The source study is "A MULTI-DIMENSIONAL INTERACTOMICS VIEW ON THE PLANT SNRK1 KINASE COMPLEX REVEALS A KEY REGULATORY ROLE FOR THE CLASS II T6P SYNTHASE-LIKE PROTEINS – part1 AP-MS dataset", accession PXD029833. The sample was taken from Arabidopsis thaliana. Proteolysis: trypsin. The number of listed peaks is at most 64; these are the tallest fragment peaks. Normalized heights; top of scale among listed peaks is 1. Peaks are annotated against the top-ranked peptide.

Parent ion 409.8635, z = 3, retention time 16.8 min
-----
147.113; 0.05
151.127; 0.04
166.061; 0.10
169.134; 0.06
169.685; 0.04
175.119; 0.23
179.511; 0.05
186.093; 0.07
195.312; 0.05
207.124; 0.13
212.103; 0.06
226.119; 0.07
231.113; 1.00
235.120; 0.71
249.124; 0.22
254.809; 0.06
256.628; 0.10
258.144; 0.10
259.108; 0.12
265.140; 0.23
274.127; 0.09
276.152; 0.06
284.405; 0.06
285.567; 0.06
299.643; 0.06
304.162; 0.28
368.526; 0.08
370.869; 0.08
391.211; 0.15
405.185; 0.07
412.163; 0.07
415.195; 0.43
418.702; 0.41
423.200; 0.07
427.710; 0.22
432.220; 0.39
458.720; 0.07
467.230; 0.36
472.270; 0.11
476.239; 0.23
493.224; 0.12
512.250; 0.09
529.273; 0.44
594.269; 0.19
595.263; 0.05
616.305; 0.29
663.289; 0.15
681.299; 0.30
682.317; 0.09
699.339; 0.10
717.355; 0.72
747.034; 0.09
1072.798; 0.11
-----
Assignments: 175.119 [y1] | 207.124 [internal-PH-28] | 226.119 [internal-PQ] | 235.120 [internal-PH] | 249.124 [a2] | 256.628 [y4-17^2] | 259.108 [b2-18] | 265.140 [y4^2] | 304.162 [y2] | 415.195 [y3-17] | 418.702 [y7-18^2] | 423.200 [internal-PHTS] | 427.710 [y7^2] | 432.220 [y3] | 467.230 [y8-18^2] | 476.239 [y8^2] | 493.224 [b4-18] | 512.250 [y4-17] | 529.273 [y4] | 594.269 [b5-18] | 616.305 [y5] | 681.299 [b6-18] | 699.339 [y6-18] | 717.355 [y6]
Possible identities:
1. EFPHTSPQER [very strong]
Mods: none
Mass error: +0.5 ppm
Intensity explained: 67%
Cleavages seen: 8 of 9
Precursor neutral mass: 1226.569 Da